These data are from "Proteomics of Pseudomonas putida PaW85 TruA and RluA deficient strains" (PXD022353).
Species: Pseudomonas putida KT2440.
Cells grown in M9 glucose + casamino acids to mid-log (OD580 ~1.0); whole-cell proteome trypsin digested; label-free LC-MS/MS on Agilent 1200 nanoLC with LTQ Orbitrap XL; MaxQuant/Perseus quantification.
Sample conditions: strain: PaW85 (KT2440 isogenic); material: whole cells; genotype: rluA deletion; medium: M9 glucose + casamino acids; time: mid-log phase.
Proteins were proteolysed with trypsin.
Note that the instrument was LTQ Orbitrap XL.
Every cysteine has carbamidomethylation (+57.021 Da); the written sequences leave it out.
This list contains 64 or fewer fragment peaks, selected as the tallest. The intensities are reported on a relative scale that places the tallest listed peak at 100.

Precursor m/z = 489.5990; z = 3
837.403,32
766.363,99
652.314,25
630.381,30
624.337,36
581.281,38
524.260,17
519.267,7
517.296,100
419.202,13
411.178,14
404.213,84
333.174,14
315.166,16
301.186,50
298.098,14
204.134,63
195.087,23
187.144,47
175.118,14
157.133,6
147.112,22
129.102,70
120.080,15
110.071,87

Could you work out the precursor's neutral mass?
1465.775 Da. Working: subtract the proton mass 1.00728 from the m/z, then multiply by 3.

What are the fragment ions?
147.112 y1 +K; 204.134 y2 +G; 333.174 y3 +E; 404.213 y4 +A; 517.296 y5 +I; 630.381 y6 +L; 298.098 b2 +HC; 411.178 b3 +I; 524.260 b4 +I; 581.281 b5 +G; 652.314 b6 +A; 766.363 b7 +N; 837.403 b8 +A; 419.202 b8^2; 129.102 y1-H2O; 315.166 y3-H2O; 110.071 imm(H)

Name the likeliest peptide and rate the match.
HCIIGANALIAEGK
Probability: 99%